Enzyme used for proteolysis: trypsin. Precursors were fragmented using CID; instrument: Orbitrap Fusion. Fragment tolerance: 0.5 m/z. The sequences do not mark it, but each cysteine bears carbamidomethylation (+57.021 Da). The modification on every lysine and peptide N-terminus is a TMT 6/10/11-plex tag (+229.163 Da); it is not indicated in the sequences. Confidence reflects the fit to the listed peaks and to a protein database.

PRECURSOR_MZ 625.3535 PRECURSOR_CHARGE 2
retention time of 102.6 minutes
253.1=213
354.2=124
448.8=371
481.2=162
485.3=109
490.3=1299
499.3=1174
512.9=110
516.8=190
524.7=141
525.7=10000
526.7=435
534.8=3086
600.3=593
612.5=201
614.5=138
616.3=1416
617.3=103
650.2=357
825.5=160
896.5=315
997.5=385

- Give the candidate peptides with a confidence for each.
  - VLGTPQATAY (0.99)

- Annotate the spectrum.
  253.1 y2 +AY
650.2 y6
499.3 b3 +VLG
600.3 b4 +T
825.5 b6 +PQ
896.5 b7 +A
997.5 b8 +T
616.3 parent-18^2

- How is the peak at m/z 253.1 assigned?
  m/z 253.1 is due to y2, that is, the last 2 residues (AY), charge 1+.

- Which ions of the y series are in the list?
  y2 and y6.

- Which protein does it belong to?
  Adenosine kinase (PAPYR_5694, A0ABQ8UGW6), residues 77 to 86.

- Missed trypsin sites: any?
  No missed cleavages.